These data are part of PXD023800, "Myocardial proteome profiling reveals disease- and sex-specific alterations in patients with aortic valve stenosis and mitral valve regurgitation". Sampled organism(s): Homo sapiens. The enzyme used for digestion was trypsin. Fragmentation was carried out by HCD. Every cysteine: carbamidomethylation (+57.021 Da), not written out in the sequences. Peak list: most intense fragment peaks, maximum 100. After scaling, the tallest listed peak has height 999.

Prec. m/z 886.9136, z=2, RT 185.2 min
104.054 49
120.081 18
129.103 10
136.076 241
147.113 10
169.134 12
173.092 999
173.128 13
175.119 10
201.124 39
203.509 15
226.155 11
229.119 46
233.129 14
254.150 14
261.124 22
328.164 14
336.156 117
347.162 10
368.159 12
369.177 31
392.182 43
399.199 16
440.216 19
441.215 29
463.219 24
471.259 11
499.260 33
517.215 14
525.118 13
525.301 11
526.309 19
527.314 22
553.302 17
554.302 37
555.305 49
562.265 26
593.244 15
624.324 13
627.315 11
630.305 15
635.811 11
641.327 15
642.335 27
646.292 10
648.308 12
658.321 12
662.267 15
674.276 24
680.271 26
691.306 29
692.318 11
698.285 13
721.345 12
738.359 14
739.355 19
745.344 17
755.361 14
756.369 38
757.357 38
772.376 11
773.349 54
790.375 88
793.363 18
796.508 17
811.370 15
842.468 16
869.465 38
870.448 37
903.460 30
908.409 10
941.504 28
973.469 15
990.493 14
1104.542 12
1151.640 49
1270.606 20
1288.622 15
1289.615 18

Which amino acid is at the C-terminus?
G, glycine.

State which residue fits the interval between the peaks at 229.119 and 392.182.
Observed difference: 163.063. Matching residue: tyrosine (Y). Residue mass: 163.063.

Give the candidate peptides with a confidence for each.
#1 DLYANNVLSGGTTMYPG [0.99]

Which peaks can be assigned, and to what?
104.054  immonium M
136.076  immonium Y
173.092  y2
201.124  a2
229.119  b2
233.129  int. YP-CO
261.124  int. YP
328.164  int. NNV
336.156  y3
392.182  b3
399.199  int. ANNV
463.219  b4
674.276  b6-NH3
691.306  b6
773.349  b7-NH3
790.375  b7
903.460  b8
973.469  b9-NH3
990.493  b9
1104.542  b11
1288.622  b13-H2O
1289.615  b13-H2O 13C

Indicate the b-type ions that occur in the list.
b2, b3, b4, b6, b7, b8, b9 and b11.